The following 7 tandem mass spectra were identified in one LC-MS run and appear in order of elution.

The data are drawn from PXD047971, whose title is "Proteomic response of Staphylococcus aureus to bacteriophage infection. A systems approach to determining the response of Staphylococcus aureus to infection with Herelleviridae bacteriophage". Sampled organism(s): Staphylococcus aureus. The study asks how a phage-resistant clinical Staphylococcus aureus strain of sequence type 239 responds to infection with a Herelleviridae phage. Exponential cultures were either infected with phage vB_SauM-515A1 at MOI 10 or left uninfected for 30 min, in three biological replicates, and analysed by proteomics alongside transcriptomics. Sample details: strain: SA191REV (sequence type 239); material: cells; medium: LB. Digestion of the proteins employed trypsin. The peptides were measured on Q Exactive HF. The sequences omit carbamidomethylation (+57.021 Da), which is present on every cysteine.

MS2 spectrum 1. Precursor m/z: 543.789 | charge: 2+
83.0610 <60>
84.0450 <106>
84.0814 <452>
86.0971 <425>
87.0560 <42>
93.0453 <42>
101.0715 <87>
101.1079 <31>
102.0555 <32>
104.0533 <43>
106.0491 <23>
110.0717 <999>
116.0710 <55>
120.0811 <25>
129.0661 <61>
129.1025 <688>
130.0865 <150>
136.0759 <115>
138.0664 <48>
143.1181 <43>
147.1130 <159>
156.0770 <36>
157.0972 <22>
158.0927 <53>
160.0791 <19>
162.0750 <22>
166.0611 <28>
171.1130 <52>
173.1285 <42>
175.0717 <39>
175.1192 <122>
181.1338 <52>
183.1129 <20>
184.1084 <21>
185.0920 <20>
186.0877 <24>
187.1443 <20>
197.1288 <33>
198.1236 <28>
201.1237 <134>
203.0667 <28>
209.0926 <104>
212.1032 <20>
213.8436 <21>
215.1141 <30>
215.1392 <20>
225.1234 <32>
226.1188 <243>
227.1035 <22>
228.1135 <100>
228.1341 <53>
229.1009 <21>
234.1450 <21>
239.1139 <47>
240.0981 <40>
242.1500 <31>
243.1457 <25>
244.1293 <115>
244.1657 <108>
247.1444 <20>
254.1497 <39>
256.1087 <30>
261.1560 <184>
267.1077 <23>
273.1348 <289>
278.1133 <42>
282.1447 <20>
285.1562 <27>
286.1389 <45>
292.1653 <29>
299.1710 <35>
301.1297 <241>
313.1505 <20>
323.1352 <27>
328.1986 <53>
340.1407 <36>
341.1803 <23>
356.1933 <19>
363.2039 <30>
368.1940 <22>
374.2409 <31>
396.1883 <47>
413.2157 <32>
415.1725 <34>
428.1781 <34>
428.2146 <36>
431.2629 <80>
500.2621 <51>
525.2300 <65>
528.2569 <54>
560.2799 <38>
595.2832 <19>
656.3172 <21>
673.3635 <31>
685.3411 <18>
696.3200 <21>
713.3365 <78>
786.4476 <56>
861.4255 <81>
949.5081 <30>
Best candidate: HYGGLQGLNK
Conf.: secure
Other possibilities: none found
Assignments: y1 147.1130; y2 261.1560; y3 374.2409; y4 431.2629; y8 786.4476; y9 949.5081; b2 301.1297; b4 415.1725; b5 528.2569; b6 656.3172; b7 713.3365; y1-H2O 129.1025; y1-NH3 130.0865; y2-H2O 243.1457; y2-NH3 244.1293; b3-H2O 340.1407; a2 273.1348; a5 500.2621; a7 685.3411; int. GL-CO 143.1181; int. QG-CO 158.0927; int. GL 171.1130; int. QG 186.0877; int. LN 228.1341; int. LQ 242.1500; int. YGG 278.1133; int. GLN 285.1562; int. GLQ 299.1710; int. GGLQ 356.1933; int. QGLN 413.2157; immonium Q-NH3 84.0450; immonium K-NH3 84.0814; immonium L/I 86.0971; immonium N 87.0560; immonium Q 101.0715; immonium K 101.1079; immonium H 110.0717; immonium Y 136.0759

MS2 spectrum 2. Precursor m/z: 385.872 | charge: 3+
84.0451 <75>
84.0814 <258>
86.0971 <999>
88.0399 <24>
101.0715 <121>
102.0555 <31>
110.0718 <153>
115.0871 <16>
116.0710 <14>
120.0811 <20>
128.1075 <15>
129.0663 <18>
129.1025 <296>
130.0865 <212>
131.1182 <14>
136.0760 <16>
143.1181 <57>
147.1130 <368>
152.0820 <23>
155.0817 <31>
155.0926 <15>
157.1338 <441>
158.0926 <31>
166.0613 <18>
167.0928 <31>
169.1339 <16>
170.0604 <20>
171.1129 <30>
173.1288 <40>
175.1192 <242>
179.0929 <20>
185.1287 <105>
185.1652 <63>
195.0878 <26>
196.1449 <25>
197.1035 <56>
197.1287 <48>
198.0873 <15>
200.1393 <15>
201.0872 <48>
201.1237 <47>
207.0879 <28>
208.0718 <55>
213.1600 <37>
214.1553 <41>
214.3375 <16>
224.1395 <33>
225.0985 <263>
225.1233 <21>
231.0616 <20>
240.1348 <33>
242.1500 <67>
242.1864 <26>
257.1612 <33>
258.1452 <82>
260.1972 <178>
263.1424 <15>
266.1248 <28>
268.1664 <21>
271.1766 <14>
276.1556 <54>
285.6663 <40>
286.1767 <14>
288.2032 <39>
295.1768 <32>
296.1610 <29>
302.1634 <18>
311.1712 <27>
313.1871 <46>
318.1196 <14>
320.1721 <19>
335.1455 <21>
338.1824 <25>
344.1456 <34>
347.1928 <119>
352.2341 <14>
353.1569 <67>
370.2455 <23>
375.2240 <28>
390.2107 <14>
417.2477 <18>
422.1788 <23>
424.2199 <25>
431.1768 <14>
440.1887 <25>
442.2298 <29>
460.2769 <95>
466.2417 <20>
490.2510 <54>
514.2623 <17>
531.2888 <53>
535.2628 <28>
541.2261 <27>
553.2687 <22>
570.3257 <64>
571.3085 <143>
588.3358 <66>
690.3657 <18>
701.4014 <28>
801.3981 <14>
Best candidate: LSHQSIDDLK
Conf.: secure
Other possibilities: none found
Assignments: y1 147.1130; y2 260.1972; y3 375.2240; y4 490.2510; y6 690.3657; b2 201.1237; b3 338.1824; b4 466.2417; b5 553.2687; y1-H2O 129.1025; y1-NH3 130.0865; y2-H2O 242.1864; y7-NH3 801.3981; b3-H2O 320.1721; b5-H2O 535.2628; a2 173.1288; int. SHQ-H2O 335.1455; int. IDD 344.1456; int. SHQ 353.1569; int. SIDD 431.1768; int. SHQS 440.1887; immonium Q-NH3 84.0451; immonium K-NH3 84.0814; immonium L/I 86.0971; immonium D 88.0399; immonium Q 101.0715; immonium H 110.0718

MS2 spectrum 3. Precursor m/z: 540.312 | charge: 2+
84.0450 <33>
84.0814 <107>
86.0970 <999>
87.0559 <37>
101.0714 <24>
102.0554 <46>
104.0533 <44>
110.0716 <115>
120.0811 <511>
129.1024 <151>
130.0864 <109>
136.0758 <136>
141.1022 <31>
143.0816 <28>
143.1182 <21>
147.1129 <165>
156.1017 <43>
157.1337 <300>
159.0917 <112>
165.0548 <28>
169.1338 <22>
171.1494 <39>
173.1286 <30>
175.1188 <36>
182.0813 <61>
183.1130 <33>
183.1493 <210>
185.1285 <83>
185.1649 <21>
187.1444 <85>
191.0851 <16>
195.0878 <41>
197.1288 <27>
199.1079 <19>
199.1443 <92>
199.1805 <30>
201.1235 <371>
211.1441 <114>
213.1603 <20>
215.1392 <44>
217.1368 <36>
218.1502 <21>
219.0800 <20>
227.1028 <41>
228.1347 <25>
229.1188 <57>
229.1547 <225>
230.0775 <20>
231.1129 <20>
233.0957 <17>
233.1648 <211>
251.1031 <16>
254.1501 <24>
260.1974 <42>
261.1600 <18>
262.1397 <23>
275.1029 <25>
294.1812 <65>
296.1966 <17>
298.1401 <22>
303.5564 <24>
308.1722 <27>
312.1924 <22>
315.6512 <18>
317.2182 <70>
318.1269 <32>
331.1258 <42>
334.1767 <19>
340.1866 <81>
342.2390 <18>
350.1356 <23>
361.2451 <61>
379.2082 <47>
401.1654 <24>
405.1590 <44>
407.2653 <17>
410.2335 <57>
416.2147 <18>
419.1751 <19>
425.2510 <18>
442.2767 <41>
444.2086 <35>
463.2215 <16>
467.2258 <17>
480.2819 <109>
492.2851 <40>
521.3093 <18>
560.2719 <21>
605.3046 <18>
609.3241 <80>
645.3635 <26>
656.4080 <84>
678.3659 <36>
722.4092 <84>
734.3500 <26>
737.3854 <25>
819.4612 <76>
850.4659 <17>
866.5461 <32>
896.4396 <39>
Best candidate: LFPLEYGLK
Conf.: secure
Other possibilities: none found
Assignments: y1 147.1129; y2 260.1974; y3 317.2182; y4 480.2819; y5 609.3241; y6 722.4092; y7 819.4612; y7++ 410.2335; b2 261.1600; y1-H2O 129.1024; y1-NH3 130.0864; a2 233.1648; int. YGL 334.1767; int. PLE 340.1866; int. EYG 350.1356; int. LEYG 463.2215; int. PLEYG 560.2719; immonium E-H2O 84.0450; immonium K-NH3 84.0814; immonium L/I 86.0970; immonium E 102.0554; immonium F 120.0811; immonium Y 136.0758
Likely co-fragmented peptide: DIITDNLFK, charge 2, m/z 539.79; its peaks: b2 229.1188; y2 294.1812; y3 407.2653; y4 521.3093; y6 737.3854; y7 850.4659

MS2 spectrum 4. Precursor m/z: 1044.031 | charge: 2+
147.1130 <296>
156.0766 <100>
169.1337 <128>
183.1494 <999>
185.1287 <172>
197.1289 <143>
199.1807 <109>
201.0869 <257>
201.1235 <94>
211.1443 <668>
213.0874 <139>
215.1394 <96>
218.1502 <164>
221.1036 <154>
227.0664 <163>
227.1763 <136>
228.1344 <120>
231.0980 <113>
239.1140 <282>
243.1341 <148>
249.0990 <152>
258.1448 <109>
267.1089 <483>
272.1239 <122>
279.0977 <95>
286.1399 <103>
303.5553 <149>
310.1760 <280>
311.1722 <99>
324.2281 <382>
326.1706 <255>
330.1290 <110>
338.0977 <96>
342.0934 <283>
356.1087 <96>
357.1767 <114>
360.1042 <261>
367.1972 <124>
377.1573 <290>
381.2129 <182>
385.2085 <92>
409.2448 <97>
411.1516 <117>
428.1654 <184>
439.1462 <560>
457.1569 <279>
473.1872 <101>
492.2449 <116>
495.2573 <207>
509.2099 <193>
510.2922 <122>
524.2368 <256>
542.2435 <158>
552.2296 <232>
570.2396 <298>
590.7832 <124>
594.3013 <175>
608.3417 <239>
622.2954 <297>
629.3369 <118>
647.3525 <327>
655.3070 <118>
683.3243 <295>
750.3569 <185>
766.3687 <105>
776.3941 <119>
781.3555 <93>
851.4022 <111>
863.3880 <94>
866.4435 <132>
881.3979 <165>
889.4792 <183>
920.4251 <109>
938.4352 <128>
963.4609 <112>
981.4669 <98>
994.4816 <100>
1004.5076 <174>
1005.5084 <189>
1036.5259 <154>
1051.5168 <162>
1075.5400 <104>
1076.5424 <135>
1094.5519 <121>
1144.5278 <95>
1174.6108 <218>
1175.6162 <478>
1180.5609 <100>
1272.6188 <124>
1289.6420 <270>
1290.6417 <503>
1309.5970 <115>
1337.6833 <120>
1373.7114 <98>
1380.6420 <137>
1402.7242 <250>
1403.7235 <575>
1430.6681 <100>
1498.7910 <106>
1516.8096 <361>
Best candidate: HEQNIQTSIEEAVLNYAK
Conf.: probable
Other possibilities: none found
Assignments: y1 147.1130; y2 218.1502; y3 381.2129; y4 495.2573; y5 608.3417; y9 1036.5259; b2 267.1089; b4 509.2099; b5 622.2954; b6 750.3569; b7 851.4022; b8 938.4352; b9 1051.5168; b10 1180.5609; b10++ 590.7832; b11 1309.5970; b11++ 655.3070; b12 1380.6420; y2-NH3 201.1235; y8-H2O 889.4792; b2-H2O 249.0990; b3-H2O 377.1573; b8-H2O 920.4251; a2 239.1140; a5 594.3013; int. EEA 330.1290

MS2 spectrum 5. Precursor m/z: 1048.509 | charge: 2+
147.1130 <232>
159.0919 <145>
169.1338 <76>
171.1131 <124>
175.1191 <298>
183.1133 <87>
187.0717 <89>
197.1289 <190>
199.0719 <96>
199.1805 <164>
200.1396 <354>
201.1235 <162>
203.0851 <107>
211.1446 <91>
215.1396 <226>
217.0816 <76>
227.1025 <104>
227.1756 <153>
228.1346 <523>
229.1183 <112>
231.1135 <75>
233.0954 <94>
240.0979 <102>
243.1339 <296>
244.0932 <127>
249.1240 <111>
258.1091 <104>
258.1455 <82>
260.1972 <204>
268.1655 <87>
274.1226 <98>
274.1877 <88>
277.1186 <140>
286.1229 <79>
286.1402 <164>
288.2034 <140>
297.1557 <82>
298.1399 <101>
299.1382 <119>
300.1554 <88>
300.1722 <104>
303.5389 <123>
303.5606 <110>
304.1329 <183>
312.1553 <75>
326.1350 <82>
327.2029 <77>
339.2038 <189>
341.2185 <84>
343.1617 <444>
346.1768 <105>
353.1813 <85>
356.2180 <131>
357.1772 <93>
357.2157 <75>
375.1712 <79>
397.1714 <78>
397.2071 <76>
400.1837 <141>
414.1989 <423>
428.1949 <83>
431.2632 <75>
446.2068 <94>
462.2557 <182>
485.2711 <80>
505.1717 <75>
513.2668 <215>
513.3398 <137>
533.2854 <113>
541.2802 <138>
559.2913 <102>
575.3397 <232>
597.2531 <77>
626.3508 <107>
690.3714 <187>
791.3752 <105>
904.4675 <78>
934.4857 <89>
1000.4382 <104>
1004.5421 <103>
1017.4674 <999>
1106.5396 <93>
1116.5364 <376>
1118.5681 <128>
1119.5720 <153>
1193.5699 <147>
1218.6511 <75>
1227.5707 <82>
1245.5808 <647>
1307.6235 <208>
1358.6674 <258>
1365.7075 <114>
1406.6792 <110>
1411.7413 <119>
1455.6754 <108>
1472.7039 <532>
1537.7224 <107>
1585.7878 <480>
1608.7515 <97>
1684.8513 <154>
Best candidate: AALTMAMVNSGDMIDLSDIK
Conf.: secure
Other possibilities: none found
Assignments: y1 147.1130; y2 260.1972; y4 462.2557; y5 575.3397; y6 690.3714; y8 934.4857; y10 1106.5396; y11 1193.5699; y12 1307.6235; y13 1406.6792; y14 1537.7224; y15 1608.7515; b4 357.2157; b6 559.2913; b4-H2O 339.2038; b6-H2O 541.2802

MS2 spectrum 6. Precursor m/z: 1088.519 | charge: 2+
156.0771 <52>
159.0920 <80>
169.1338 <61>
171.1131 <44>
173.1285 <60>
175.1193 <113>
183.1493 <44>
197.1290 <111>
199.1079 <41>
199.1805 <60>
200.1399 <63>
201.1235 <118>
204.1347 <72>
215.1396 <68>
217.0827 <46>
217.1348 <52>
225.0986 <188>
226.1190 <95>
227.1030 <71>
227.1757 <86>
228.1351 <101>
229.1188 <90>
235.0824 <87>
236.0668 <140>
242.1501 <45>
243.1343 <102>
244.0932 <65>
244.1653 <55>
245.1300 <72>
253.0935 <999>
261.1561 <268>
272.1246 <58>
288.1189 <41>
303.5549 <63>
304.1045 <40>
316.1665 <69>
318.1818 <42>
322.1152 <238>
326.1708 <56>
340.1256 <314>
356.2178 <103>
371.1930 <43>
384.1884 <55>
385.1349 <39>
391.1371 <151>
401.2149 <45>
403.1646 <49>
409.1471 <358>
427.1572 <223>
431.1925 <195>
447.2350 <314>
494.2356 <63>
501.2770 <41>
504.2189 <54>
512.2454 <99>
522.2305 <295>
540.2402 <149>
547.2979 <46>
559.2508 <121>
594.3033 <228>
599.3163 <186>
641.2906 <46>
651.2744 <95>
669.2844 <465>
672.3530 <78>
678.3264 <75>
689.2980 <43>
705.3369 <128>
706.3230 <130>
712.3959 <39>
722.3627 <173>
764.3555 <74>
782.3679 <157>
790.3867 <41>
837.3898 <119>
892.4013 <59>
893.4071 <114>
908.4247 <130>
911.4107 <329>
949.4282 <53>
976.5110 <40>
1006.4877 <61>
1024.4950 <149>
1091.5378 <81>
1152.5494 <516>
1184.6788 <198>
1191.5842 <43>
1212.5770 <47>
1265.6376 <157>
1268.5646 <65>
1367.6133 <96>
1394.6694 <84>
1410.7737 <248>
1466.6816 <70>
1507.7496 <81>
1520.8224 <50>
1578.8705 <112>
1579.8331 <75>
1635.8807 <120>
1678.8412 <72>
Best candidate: DHSSIEIELPFADQFWGGK
Conf.: secure
Other possibilities: none found
Assignments: y2 204.1347; y3 261.1561; y4 447.2350; y5 594.3033; y6 722.3627; y7 837.3898; y8 908.4247; y10 1152.5494; y11 1265.6376; y12 1394.6694; y13 1507.7496; b2 253.0935; b3 340.1256; b4 427.1572; b5 540.2402; b6 669.2844; b7 782.3679; b8 911.4107; b9 1024.4950; y6-NH3 705.3369; b2-H2O 235.0824; b3-H2O 322.1152; b4-H2O 409.1471; b5-H2O 522.2305; b6-H2O 651.2744; b7-H2O 764.3555; b8-H2O 893.4071; b9-H2O 1006.4877; a2 225.0986; a5 512.2454; a6 641.2906; int. SI-CO 173.1285; int. SI 201.1235; int. IE-CO 215.1396; int. PF-CO 217.1348; int. IE 243.1343; int. DQ 244.0932; int. PF 245.1300; int. PFA 316.1665; int. IEI 356.2178; int. PFAD 431.1925; int. PFADQ 559.2508; int. PFADQF 706.3230; immonium W 159.0920

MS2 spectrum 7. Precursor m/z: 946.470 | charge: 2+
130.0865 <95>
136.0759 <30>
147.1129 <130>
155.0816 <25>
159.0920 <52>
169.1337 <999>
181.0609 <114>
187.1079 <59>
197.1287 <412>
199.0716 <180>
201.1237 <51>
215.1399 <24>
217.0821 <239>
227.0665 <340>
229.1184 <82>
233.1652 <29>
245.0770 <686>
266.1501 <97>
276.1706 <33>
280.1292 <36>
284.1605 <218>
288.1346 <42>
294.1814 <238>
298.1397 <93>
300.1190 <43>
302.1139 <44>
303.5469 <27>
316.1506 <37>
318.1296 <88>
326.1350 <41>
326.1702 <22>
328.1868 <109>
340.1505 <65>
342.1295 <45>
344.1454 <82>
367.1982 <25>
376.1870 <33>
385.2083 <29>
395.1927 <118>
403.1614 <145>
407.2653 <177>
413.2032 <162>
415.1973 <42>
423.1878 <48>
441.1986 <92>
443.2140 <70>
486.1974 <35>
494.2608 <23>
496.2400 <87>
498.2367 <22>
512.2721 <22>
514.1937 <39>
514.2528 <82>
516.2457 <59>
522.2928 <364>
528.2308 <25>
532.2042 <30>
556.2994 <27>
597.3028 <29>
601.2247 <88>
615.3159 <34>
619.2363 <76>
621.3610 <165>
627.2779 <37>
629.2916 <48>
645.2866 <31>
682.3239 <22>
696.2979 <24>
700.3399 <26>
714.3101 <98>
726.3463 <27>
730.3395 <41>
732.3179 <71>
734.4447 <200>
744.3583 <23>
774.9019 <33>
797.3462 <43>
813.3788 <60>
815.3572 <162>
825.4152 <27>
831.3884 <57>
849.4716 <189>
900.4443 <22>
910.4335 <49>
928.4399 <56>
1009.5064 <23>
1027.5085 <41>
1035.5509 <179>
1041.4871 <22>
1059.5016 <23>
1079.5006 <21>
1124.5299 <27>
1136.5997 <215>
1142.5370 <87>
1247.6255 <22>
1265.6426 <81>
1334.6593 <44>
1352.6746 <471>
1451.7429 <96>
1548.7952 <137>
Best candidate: EDVPVSETWDLVDLFK
Conf.: secure
Other possibilities: none found
Assignments: y1 147.1129; y2 294.1814; y3 407.2653; y4 522.2928; y5 621.3610; y6 734.4447; y7 849.4716; y8 1035.5509; y9 1136.5997; y10 1265.6426; y11 1352.6746; y12 1451.7429; y13 1548.7952; y13++ 774.9019; b2 245.0770; b3 344.1454; b4 441.1986; y1-NH3 130.0865; y2-H2O 276.1706; y10-H2O 1247.6255; y11-H2O 1334.6593; b2-H2O 227.0665; b3-H2O 326.1350; b4-H2O 423.1878; a2 217.0821; a3 316.1506; a4 413.2032; int. VP-CO 169.1337; int. VS 187.1079; int. VP 197.1287; int. DL-CO 201.1237; int. DL 229.1184; int. PVS-H2O 266.1501; int. PVS 284.1605; int. TW 288.1346; int. SET-H2O 300.1190; int. WD 302.1139; int. SET 318.1296; int. DLV 328.1868; int. DLF 376.1870; int. TWD 403.1614; int. WDL 415.1973; int. DLVD 443.2140; int. PVSET 514.2528; int. TWDL 516.2457; int. ETWD 532.2042; immonium W 159.0920